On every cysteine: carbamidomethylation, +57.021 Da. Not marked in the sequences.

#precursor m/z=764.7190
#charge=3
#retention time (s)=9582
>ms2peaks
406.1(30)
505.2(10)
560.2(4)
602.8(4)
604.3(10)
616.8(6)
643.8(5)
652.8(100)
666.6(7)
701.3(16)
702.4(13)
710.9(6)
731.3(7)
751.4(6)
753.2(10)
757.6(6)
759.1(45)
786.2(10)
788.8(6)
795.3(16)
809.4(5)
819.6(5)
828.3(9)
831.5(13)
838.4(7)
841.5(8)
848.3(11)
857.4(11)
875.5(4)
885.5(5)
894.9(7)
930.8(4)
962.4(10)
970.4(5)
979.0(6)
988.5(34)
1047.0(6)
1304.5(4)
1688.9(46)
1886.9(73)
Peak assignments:
ion	m/z
y4	406.1
y5	505.2
y6	604.3
y8	831.5
y12	1304.5
y12^2	652.8
y14^2	753.2
y16^2	838.4
y18^2	962.4
y20^2	1047.0
b7	731.3
b9	875.5
b10	988.5
b12^2	616.8
b15^2	795.3
b16	1688.9
b17^2	894.9
b18	1886.9
y12-18^2	643.8
y13-17^2	701.3
b9-18	857.4
b10-18	970.4
b15-18^2	786.2
b17-18^2	885.5
p-18^3	759.1
Assignment: AQGLTFLGSIPFDNQVVVSGDK
Confidence: high, 99%
Chemical formula: C103H162N26O33; Theoretical neutral mass: 2291.1798 Da; Explained intensity: 83%; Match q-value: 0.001; Species: Desulfobacula toluolica

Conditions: Sampled organism(s): Desulfobacula toluolica Tol2. Sample conditions: strain: Tol2; material: cells. Cleavage enzyme: trypsin. Analysis was carried out on Bruker Daltonics amaZon series. The fragment scans are low resolution (about ±0.5 m/z).